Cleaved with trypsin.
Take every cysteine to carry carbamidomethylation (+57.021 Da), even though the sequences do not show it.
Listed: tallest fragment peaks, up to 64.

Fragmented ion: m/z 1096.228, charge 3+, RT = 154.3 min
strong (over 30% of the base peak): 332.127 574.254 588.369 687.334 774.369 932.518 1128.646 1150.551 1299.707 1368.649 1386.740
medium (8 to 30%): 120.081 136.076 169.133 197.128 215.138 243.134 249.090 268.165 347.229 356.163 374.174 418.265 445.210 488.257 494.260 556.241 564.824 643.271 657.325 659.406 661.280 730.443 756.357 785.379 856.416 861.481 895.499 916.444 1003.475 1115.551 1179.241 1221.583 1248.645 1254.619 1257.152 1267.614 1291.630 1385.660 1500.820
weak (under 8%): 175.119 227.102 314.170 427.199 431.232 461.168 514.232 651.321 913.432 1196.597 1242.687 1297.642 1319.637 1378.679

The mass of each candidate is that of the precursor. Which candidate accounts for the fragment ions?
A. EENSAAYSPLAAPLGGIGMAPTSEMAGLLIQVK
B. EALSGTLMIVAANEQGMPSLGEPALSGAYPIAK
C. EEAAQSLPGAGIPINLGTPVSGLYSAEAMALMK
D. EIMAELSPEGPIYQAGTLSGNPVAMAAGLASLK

Answer: D, EIMAELSPEGPIYQAGTLSGNPVAMAAGLASLK. Matched b and y ions: 1 for A, 2 for B, 0 for C and 20 for D.

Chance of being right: 0.99
Annotated peaks: 347.229 is y3 +SLK, 418.265 is y4 +A, 588.369 is y6 +GL, 659.406 is y7 +A, 730.443 is y8 +A, 861.481 is y9 +M, 932.518 is y10 +A, 1128.646 is y12 +PV, 564.824 is y12++, 1242.687 is y13 +N, 1299.707 is y14 +G, 1386.740 is y15 +S, 1257.152 is y26++, 243.134 is b2 +EI, 374.174 is b3 +M, 445.210 is b4 +A, 574.254 is b5 +E, 687.334 is b6 +L, 774.369 is b7 +S, 1267.614 is b12, 1248.645 is y26-NH3++, 356.163 is b3-H2O, 427.199 is b4-H2O, 556.241 is b5-H2O, 756.357 is b7-H2O, 215.138 is a2, 169.133 is int PV-CO, 197.128 is int PV, 227.102 is int PE, 268.165 is int GPI, 314.170 is int AEL, 332.127 is int MAE, 494.260 is int PEGPI, 657.325 is int PEGPIY, 136.076 is imm(Y)